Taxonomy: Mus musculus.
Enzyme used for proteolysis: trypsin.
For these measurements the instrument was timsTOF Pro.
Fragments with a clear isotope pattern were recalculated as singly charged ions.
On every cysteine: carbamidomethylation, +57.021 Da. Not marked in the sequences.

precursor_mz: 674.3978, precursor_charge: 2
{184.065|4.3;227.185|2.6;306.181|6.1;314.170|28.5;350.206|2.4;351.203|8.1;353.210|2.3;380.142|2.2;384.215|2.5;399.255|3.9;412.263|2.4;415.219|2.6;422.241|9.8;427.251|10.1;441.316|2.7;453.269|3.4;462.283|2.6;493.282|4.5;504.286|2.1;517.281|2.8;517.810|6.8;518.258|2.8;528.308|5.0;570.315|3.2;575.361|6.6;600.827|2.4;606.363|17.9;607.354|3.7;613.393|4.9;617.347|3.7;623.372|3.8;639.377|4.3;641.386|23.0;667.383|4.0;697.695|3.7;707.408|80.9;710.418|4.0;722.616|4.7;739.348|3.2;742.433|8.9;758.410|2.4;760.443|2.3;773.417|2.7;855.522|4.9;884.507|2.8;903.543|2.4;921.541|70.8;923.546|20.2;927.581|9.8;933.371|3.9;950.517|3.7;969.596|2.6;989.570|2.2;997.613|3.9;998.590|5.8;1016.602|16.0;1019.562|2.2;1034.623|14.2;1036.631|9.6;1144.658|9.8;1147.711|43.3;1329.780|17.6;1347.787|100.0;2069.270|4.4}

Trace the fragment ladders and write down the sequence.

Given a precursor m/z of 674.3978 and a charge of 2+, the neutral mass equals 1346.781 Da.

y series from the C-terminal end, starting value H2O + H+ (19.018):
y ion 351.203: +332.185 = a gap, not read here
y ion 422.241: +71.038 = A
y ion 493.282: +71.041 = A
y ion 606.363: +113.081 = L/I
y ion 707.408: +101.045 = T
y ion 921.541: +214.133 = perhaps L/I + T (order unknown)
y ion 1034.623: +113.082 = L/I
y ion 1147.711: +113.088 = L/I
Delta mass, final y ion to intact peptide (MH+): 200.08 = perhaps A + E (order unknown)

Reading the b ions from the N-terminus, with a proton (1.007) as the start:
b ion 314.170: +313.163 = a gap, not read here
b ion 427.251: +113.081 = L/I
b ion 641.386: +214.135 = perhaps L/I + T (order unknown)
b ion 742.433: +101.047 = T
b ion 855.522: +113.089 = L/I
b ion 1144.658: +289.136 = a gap, not read here
Final b -> MH+ less water: 185.12 = perhaps G + K (order unknown)

b 1144.658 plus y 351.203 differs from the neutral mass plus two protons by 147.07 = F

These steps get as far as [gap 200.08]LL[gap 214.135]TLAAF[gap 185.12], leaving the gaps open. Each L may be isoleucine.

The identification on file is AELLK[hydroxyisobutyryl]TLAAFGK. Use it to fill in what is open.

- AE: calculated 200.080, observed 200.08
- K[hydroxyisobutyryl]: calculated 214.132, observed 214.135
- GK: calculated 185.116, observed 185.12
Calculated mass 1346.781 Da; observed 1346.781 Da.

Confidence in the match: 0.90
Interpreted peaks: 314.170 = b3, 351.203 = y3, 422.241 = y4, 427.251 = b4, 493.282 = y5, 517.810 = y9++, 606.363 = y6, 613.393 = a5, 623.372 = b5-H2O, 641.386 = b5, 707.408 = y7, 742.433 = b6, 855.522 = b7, 903.543 = y8-H2O, 921.541 = y8, 1016.602 = y9-H2O, 1034.623 = y9, 1144.658 = b10, 1147.711 = y10, 1347.787 = parent